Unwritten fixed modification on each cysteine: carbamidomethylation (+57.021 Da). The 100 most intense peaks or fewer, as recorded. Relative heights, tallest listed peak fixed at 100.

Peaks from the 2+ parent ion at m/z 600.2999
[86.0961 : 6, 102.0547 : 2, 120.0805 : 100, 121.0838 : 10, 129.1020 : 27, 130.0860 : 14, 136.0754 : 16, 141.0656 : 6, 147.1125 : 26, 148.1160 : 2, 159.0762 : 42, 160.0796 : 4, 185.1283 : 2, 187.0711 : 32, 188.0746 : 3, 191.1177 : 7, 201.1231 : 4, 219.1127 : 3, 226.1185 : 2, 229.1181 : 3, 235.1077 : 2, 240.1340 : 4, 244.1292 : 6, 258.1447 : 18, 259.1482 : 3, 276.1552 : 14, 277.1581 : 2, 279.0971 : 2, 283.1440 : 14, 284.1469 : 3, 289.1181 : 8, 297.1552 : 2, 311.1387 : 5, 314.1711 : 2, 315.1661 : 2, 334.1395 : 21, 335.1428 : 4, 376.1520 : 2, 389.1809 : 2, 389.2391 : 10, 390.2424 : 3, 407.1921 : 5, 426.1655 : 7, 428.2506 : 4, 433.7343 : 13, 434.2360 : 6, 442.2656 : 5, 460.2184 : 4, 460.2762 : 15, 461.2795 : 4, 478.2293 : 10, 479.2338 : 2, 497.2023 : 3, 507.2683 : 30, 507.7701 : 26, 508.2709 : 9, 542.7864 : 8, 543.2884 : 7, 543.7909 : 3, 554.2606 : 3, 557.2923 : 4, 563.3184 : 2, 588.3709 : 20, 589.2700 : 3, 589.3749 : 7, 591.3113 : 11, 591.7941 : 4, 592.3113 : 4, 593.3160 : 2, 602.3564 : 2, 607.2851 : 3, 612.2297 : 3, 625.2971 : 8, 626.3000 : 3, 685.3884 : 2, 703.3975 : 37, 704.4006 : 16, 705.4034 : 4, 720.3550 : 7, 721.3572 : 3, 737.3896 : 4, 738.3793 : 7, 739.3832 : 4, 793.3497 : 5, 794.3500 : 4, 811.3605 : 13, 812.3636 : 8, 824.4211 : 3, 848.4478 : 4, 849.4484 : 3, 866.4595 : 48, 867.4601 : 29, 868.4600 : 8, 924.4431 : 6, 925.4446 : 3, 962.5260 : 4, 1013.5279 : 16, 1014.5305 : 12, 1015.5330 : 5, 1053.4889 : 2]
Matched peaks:
147.1125	y1
276.1552	y2
389.2391	y3
460.2762	y4
588.3709	y5
703.3975	y6
866.4595	y7
433.7343	y7++
1013.5279	y8
507.2683	y8++
542.7864	y9++
187.0711	b2
334.1395	b3
497.2023	b4
612.2297	b5
811.3605	b7
924.4431	b8
1053.4889	b9
129.1020	y1-H2O
130.0860	y1-NH3
258.1447	y2-H2O
442.2656	y4-H2O
685.3884	y6-H2O
848.4478	y7-H2O
793.3497	b7-H2O
159.0762	a2
185.1283	int(AI)
191.1177	int(AF-CO)
219.1127	int(AF)
244.1292	int(DK)
279.0971	int(YD)
283.1440	int(FY-CO)
311.1387	int(FY)
314.1711	int(AIE)
315.1661	int(DKA)
407.1921	int(YDK)
426.1655	int(FYD)
428.2506	int(DKAI)
478.2293	int(YDKA)
554.2606	int(FYDK)
86.0961	immonium L/I
102.0547	immonium E
120.0805	immonium F
136.0754	immonium Y
121.0838	immonium F iso1
148.1160	y1 iso1
160.0796	a2 iso1
188.0746	b2 iso1
259.1482	y2-H2O iso1
277.1581	y2 iso1
284.1469	int(FY-CO) iso1
335.1428	b3 iso1
390.2424	y3 iso1
434.2360	y7++ iso1
461.2795	y4 iso1
479.2338	int(YDKA) iso1
507.7701	y8++ iso1
508.2709	y8++ iso2
543.2884	y9++ iso1
543.7909	y9++ iso2
589.3749	y5 iso1
704.4006	y6 iso1
705.4034	y6 iso2
794.3500	b7-H2O iso1
812.3636	b7 iso1
849.4484	y7-H2O iso1
867.4601	y7 iso1
868.4600	y7 iso2
925.4446	b8 iso1
1014.5305	y8 iso1
1015.5330	y8 iso2
Top candidate: DAFYDKAIEK (secure, 99%)
Formula: C55H82N12O18; Theoretical neutral mass: 1198.5870 Da; Error: -1.5 ppm; Matched intensity: 88%; Observed mass: 1198.585 Da; Stretches of unproven order: none

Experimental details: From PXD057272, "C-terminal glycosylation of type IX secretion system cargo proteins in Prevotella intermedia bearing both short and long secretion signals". This sample is of Prevotella intermedia ATCC 25611 = DSM 20706 origin. The sample: strain: ATCC 25611; medium: brain-heart infusion and tryptic soy broth with hemin, vitamin K and cysteine; time: 24 h growth. Digestion: trypsin. Acquisition instrument: Orbitrap Fusion Lumos.